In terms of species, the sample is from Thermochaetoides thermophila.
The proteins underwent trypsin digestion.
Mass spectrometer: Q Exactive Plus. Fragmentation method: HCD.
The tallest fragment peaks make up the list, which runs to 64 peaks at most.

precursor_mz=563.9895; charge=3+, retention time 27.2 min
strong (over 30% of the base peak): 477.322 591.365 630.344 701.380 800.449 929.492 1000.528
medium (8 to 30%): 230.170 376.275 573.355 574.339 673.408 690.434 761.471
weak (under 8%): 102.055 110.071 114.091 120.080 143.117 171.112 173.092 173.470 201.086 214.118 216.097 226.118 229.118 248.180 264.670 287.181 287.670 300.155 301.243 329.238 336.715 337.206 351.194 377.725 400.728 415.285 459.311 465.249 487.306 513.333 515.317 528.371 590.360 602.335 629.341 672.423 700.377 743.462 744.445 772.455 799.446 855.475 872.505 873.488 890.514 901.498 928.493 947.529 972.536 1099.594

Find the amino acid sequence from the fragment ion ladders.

Given a precursor m/z of 563.9895 and a charge of 3+, the neutral mass equals 1688.947 Da.

y series, reading in from the C-terminus, initial value water plus a proton (19.018):
y1 376.275: +357.257 = K(+229.16)
y2 477.322: +101.047 = T
y3 591.365: +114.043 = N
y4 690.434: +99.069 = V
y5 761.471: +71.037 = A
y6 890.514: +129.043 = E
Intact peptide (MH+) less the final y ion: 799.44 = a gap, not read here

b series, read from the N-terminus, beginning at a proton (1.007):
b1 329.238: +328.231 = V with the terminal +229.16
b2 515.317: +186.079 = W
b3 630.344: +115.027 = D
b4 701.380: +71.036 = A
b5 800.449: +99.069 = V
b6 929.492: +129.043 = E
b7 1000.528: +71.036 = A
b8 1099.594: +99.066 = V
From the final b ion to the full peptide (MH+, water subtracted): 572.35 = a gap, not read here

Peptide match [TMT6plex]-VWDAVEAVNTK[TMT6plex]; calc. mass 1688.950 Da.

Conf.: 99%
Interpreted peaks:
102.055: Imm-E
143.117: internal AV-CO
171.112: internal AV
173.092: internal EA-CO
201.086: internal EA
214.118: internal VN
216.097: internal NT
229.118: internal VE
230.170: whole tag
287.181: y3-H2O++
287.670: y3-NH3++
300.155: internal AVE
301.243: a1
329.238: b1
336.715: y4-H2O++
337.206: y4-NH3++
376.275: y1
459.311: y2-H2O
477.322: y2
515.317: b2
573.355: y3-H2O
574.339: y3-NH3
591.365: y3
630.344: b3
672.423: y4-H2O
673.408: y4-NH3
690.434: y4
701.380: b4
743.462: y5-H2O
744.445: y5-NH3
761.471: y5
772.455: a5
800.449: b5
872.505: y6-H2O
873.488: y6-NH3
890.514: y6
901.498: a6
929.492: b6
972.536: a7
1000.528: b7
1099.594: b8